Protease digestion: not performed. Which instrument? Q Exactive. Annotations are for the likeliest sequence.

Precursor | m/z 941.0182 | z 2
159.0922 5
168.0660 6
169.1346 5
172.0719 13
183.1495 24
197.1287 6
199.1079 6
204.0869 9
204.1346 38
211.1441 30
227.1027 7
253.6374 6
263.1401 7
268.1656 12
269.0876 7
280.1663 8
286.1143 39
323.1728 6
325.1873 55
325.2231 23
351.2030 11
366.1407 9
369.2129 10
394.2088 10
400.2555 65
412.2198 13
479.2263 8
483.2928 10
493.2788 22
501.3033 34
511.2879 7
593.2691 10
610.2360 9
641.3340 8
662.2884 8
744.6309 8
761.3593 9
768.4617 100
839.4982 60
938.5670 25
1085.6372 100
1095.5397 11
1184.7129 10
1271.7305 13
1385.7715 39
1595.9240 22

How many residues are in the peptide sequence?
Number of residues: 19.

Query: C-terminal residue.
It is glycine (G).

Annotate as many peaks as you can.
204.1346 (y2), 400.2555 (y4), 501.3033 (y5), 768.4617 (y8), 839.4982 (y9), 938.5670 (y10), 1085.6372 (y11), 1184.7129 (y12), 1271.7305 (y13), 1385.7715 (y14), 1595.9240 (y16), 172.0719 (b2), 286.1143 (b3), 483.2928 (y5-H2O), 269.0876 (b3-NH3), 366.1407 (b4-NH3), 479.2263 (b5-NH3), 593.2691 (b6-NH3), 169.1346 (int(PV-CO)), 183.1495 (int(PL-CO)), 197.1287 (int(PV)), 199.1079 (int(TP)), 211.1441 (int(PL)), 268.1656 (int(VAP)), 325.1873 (int(NPL)), 325.2231 (int(PVK)), 369.2129 (int(PAVT)), 412.2198 (int(PLNS)), 511.2879 (int(PLNSV))

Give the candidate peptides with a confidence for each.
* NGNPLNSVFVAPAVTPVKG (prob. 99%)